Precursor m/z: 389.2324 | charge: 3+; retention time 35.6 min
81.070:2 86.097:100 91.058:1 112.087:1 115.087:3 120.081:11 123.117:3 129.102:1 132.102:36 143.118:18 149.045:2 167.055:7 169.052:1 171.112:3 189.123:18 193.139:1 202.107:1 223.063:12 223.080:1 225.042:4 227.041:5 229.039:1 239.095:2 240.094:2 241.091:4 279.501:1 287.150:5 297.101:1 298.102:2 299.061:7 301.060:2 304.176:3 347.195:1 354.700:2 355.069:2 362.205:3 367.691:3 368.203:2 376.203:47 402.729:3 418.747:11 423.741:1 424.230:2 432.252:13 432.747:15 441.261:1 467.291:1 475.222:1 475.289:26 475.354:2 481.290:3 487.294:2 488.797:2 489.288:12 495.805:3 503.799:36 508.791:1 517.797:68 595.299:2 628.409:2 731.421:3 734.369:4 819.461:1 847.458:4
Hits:
1. FRFSGRILGL: firm
Elemental formula: C55H88N16O12; Theoretical neutral mass: 1164.6768 Da; Matched intensity: 63%; Backbone bonds with an ion: 7 of 9; Residues whose order the peaks leave open: F1-R2, F3-S4
Ions assigned: [(86.10, "imm. L/I"), (112.09, "imm. R-NH3"), (120.08, "imm. F"), (132.10, "y1+"), (171.11, "y2-H2O+"), (189.12, "y2+"), (287.15, "b2-NH3+"), (304.18, "b2+"), (367.69, "b6-NH3++"), (376.20, "b6++"), (423.74, "b7-H2O++"), (424.23, "b7-NH3++"), (432.75, "b7++"), (489.29, "b8++"), (508.79, "b9-H2O++"), (517.80, "b9++"), (595.30, "b5+"), (628.41, "y6+"), (734.37, "b6-NH3+"), (847.46, "b7-NH3+")]

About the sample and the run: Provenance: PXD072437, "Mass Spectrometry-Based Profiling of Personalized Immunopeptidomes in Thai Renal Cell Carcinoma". Derived from Homo sapiens. Recorded for this sample: material: kidney tumour tissue; clinical group: renal cell carcinoma; extract: HLA class I immunopeptides (W6/32 immunoprecipitation); fraction: 8. Was there a digestion step? No, the peptides were measured without protease treatment. What were the spectra measured on? Q Exactive HF.